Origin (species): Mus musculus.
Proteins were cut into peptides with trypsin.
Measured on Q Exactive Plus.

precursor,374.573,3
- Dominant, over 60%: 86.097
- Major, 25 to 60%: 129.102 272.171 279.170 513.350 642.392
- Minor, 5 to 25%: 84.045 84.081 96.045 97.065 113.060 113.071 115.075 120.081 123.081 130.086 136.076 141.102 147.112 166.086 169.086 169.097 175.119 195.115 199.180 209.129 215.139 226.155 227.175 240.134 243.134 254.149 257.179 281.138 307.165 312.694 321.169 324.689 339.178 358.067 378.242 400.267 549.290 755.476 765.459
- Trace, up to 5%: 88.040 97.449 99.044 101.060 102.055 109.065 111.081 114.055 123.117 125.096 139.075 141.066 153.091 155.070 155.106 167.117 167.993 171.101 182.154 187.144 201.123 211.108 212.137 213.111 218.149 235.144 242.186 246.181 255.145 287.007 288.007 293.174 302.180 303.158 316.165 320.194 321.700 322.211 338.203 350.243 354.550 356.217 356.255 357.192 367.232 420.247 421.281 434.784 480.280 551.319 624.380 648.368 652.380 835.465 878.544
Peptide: (+26.02)-NLILELKPR
Estimated probability: 0.90
Modifications: an acetaldehyde adduct on the N-terminus
Calculated monoisotopic mass: 1120.6968 Da
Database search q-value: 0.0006
From protein: Unconventional myosin-Va (Myo5a, Q99104)
Residues: 1488-1496
Species: Mus musculus
Observed mass: 1120.697 Da
Order taken from the database: none
Assigned peaks: 84.05 = imm E-H2O; 84.08 = imm K-NH3; 86.10 = imm L/I; 102.06 = imm E; 113.07 = a1; 141.07 = b1; 175.12 = y1; 199.18 = int. LI-CO; 215.14 = int. LE-CO; 226.16 = a2; 227.18 = int. LI; 242.19 = int. LK; 243.13 = int. LE; 254.15 = b2; 255.15 = y2-NH3; 257.18 = y4^2; 272.17 = y2; 312.69 = y5-H2O^2; 321.70 = y5^2; 356.22 = int. ILE; 367.23 = b3; 378.24 = y6^2; 400.27 = y3; 434.78 = y7^2; 513.35 = y4; 624.38 = y5-H2O; 642.39 = y5; 755.48 = y6